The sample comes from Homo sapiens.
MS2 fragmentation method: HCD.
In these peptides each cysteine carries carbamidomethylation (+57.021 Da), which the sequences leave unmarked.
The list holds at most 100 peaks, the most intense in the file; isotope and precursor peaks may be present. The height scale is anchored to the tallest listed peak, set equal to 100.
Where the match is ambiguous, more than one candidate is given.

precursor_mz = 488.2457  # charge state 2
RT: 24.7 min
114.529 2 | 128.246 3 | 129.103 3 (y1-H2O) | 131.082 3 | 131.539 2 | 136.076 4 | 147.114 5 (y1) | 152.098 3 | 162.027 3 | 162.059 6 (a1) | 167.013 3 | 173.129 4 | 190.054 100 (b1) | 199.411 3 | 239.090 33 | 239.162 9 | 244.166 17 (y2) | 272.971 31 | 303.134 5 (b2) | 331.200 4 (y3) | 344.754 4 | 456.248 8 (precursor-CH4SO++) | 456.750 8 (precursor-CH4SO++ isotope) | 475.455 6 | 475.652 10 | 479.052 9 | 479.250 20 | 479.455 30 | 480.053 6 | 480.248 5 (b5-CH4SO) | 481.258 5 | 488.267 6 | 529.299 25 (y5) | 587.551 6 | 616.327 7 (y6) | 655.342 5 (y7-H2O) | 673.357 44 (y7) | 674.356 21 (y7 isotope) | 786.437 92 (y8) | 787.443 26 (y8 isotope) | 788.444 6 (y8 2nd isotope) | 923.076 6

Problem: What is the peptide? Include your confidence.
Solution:
  [Acetyl]-M[Oxidation]LGSPTSPK - high, 99%

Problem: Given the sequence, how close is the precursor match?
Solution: Using the theoretical m/z of 488.2444, one obtains an error of +2.6 ppm.

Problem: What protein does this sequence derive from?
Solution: Nucleoporin NUP35 (NUP35, Q8NFH5), residues 19 to 27.